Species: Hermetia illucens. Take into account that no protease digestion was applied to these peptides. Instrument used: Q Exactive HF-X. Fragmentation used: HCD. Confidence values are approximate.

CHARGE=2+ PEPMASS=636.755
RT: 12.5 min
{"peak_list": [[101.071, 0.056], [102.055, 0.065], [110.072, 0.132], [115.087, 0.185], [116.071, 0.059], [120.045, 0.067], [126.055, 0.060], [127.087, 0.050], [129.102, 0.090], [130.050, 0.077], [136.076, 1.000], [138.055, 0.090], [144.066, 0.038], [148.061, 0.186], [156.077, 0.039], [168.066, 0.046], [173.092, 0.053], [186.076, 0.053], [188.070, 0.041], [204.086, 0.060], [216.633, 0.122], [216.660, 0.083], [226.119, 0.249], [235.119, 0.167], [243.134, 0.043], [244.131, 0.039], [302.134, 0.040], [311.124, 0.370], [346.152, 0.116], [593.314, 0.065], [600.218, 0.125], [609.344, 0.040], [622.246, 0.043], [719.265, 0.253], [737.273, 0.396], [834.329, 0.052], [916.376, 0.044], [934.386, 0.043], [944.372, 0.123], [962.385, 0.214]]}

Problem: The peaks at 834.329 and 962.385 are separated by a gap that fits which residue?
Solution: Gap: 128.056 | Match: glutamine (Q) | Residue mass: 128.059

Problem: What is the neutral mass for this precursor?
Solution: In daltons, 1271.495, from (m/z − 1.00728) × 2.

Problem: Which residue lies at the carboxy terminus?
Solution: It is glutamate (E).

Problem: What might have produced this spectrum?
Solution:
  HPEEEDPQYE: confident, 99%

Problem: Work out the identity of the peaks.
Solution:
148.061  y1
311.124  y2
235.119  b2
622.246  b5
737.273  b6
834.329  b7
962.385  b8
130.050  y1-H2O
346.152  b3-H2O
719.265  b6-H2O
944.372  b8-H2O
934.386  a8
226.119  int. PQ
600.218  int. PEEED
101.071  Imm-Q
102.055  Imm-E
110.072  Imm-H
136.076  Imm-Y

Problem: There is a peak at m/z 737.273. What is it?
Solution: The peak at m/z 737.273 belongs to b6, i.e. the first 6 residues (HPEEED), charge 1+.